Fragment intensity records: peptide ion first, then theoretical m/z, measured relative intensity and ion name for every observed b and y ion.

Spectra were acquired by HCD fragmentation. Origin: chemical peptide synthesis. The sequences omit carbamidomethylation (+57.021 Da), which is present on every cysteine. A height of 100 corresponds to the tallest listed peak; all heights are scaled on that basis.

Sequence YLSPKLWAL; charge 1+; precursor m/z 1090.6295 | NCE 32
277.155/16 b2
364.187/11 b3
389.218/5 y3
502.302/7 y4
589.334/23 b5
630.397/8 y5
702.419/100 b6
727.450/71 y6
814.482/20 y7
888.498/58 b7
959.535/37 b8

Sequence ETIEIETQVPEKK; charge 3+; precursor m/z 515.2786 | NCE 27
147.113/4 y1
231.098/8 b2
251.155/5 y4^2
275.208/13 y2
300.689/1 y5^2
344.182/2 b3
364.719/1 y6^2
415.243/15 y7^2
473.224/2 b4
479.764/43 y8^2
501.303/48 y4
536.306/77 y9^2
586.308/2 b5
600.372/12 y5
600.827/100 y10^2
657.369/34 y11^2
707.893/4 y12^2
715.351/2 b6
728.430/5 y6
829.478/13 y7
958.520/9 y8
1071.604/2 y9

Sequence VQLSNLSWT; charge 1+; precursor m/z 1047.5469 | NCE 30
228.134/100 b2
306.145/12 y2
341.218/41 b3
428.250/43 b4
542.293/28 b5
655.377/43 b6
742.409/12 b7

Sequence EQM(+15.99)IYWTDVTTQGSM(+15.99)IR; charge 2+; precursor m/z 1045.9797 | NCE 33
175.119/20 y1
258.108/41 b2
405.144/90 b3
518.228/41 b4
579.292/39 y5
681.291/20 b5
707.350/10 y6
808.398/27 y7
909.446/54 y8
1008.514/39 y9
1123.541/41 y10
1224.589/100 y11
1410.668/71 y12
1573.732/34 y13